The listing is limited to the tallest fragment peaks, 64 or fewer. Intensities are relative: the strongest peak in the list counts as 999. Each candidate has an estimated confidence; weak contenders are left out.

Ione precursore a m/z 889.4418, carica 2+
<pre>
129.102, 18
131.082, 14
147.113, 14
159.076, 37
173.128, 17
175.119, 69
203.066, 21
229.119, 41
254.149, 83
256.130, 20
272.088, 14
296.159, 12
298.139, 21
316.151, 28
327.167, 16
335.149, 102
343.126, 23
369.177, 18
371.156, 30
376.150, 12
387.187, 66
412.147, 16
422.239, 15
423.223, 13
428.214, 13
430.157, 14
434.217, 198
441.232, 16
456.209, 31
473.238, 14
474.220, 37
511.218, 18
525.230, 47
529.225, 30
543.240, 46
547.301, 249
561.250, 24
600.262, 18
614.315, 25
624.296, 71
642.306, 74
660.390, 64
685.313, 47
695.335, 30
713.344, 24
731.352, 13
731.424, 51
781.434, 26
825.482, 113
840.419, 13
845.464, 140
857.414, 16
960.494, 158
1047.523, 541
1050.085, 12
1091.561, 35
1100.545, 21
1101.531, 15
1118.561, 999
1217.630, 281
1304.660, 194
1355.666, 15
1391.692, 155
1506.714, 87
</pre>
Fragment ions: [(175.119, "y1"), (335.149, "y2"), (434.217, "y3"), (547.301, "y4"), (660.390, "y5"), (731.424, "y6"), (845.464, "y7"), (960.494, "y8"), (1047.523, "y9"), (1118.561, "y10"), (1217.630, "y11"), (1304.660, "y12"), (1391.692, "y13"), (1506.714, "y14"), (159.076, "b2"), (387.187, "b4"), (474.220, "b5"), (561.250, "b6"), (731.352, "b8"), (1100.545, "y10-H2O"), (1101.531, "y10-NH3"), (254.149, "b3-H2O"), (369.177, "b4-H2O"), (456.209, "b5-H2O"), (543.240, "b6-H2O"), (642.306, "b7-H2O"), (713.344, "b8-H2O"), (131.082, "a2"), (203.066, "int DS"), (229.119, "int ID"), (298.139, "int IDS-H2O"), (316.151, "int IDS")]
Candidate sequences:
1) GTIDSSVASDNAIIVC[Carbamidomethyl]R, very high
Mods: carbamidomethylation on C16; Chemical formula: C72H124N22O28S; Calculated monoisotopic mass: 1776.8676 Da; Error: +0.8 ppm; Bond coverage: 15 of 16; Protein: Nuclear pore complex protein Nup155a (NbNup155a, W6JLG5); Position in protein: 678-694; Measured neutral mass: 1776.869 Da

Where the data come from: Origin (species): Nicotiana benthamiana. Conditions of this sample: material: leaf nuclear fractions and isolated Cajal bodies; extract: fluorescence-activated sorted nuclei and particles, crosslink reversed; method: label-free, Orbitrap Exploris 480, top20 HCD; pooled peak list. Digested with trypsin. These are deconvoluted peaks, so an ion of higher charge, the precursor included, can appear at its 1+ m/z.